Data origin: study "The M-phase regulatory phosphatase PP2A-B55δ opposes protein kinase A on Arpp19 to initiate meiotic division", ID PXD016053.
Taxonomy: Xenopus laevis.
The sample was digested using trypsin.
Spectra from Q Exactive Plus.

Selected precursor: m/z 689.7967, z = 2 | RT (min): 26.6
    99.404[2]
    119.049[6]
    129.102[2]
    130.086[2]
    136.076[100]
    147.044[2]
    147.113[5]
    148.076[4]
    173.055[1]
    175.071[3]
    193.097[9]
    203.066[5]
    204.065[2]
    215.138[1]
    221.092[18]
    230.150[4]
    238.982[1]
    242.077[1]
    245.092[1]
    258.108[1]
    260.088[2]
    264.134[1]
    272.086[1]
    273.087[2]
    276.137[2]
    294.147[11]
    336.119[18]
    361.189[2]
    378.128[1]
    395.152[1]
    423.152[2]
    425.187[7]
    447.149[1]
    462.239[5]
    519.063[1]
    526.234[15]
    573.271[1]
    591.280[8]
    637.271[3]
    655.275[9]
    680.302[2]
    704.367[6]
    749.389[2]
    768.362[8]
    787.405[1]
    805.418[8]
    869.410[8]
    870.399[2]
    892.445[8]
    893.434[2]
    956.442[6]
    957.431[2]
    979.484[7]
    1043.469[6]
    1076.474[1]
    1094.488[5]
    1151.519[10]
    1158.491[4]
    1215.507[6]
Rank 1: YGDSSTLETMM(ox)K, 0.98
Theoretical neutral mass: 1377.5792 Da
Bonds covered: 11 of 11
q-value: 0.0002
Taxon: Xenopus laevis
Observed mass: 1377.579 Da
Order taken from the database: none
Peaks accounted for: y1 (147.113); y2 (294.147); y3 (425.187); y4 (526.234); y5 (655.275); y6 (768.362); y7 (869.410); y8 (956.442); y9 (1043.469); y10 (1158.491); y11 (1215.507); b2 (221.092); b3 (336.119); b4 (423.152); y1-H2O (129.102); y1-NH3 (130.086); y2-CH4SO (230.150); y2-H2O (276.137); y3-CH4SO (361.189); y4-CH4SO (462.239); y5-CH4SO (591.280); y5-H2O (637.271); y6-CH4SO (704.367); y8-CH4SO (892.445); y11-CH4SO (1151.519); a2 (193.097); a4 (395.152); int GD (173.055); int SS (175.071); int DS (203.066); int TL (215.138); int GDS-H2O (242.077); int GDS (260.088); immonium Y (136.076)